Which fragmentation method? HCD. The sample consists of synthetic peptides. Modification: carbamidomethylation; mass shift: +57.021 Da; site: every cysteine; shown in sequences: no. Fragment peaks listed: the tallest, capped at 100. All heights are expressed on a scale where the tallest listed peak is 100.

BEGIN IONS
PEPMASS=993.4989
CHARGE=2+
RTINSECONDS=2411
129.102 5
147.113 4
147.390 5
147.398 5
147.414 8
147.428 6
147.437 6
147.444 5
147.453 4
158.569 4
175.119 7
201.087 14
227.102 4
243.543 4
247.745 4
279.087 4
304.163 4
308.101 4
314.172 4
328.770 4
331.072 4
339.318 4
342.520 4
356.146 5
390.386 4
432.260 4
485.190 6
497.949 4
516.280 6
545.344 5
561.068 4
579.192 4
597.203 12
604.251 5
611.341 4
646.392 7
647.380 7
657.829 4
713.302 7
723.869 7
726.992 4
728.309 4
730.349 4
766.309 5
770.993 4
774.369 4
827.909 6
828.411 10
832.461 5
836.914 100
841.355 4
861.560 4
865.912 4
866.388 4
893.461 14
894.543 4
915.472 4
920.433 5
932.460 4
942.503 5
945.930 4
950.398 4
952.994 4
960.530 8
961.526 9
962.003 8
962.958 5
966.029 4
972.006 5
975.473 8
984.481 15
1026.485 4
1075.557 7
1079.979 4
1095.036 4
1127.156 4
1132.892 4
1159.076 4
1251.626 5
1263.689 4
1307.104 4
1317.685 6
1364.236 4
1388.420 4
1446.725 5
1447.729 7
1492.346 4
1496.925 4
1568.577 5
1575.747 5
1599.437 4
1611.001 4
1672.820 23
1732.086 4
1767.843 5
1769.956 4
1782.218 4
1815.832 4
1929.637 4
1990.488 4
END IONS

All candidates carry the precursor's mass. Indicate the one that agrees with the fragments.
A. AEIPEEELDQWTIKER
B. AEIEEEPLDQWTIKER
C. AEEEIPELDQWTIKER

A
For the b and y ions, the match counts are 16 for A, 13 for B and 11 for C.

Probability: 0.99
Labelled peaks: 175.12 y1+, 201.09 b2+, 227.10 int PE, 304.16 y2+, 314.17 b3+, 356.15 int PEE, 432.26 y3+, 485.19 int PEEE, 545.34 y4+, 646.39 y5+, 713.30 int PEEELD, 723.87 y11++, 827.91 y13-H2O++, 828.41 y13-NH3++, 832.46 y6+, 836.91 y13++, 893.46 y14++, 960.53 y7+, 961.53 y7+ isotope, 984.48 prec-H2O++, 1075.56 y8+, 1317.69 y10+, 1446.73 y11+, 1447.73 y11+ isotope, 1672.82 y13+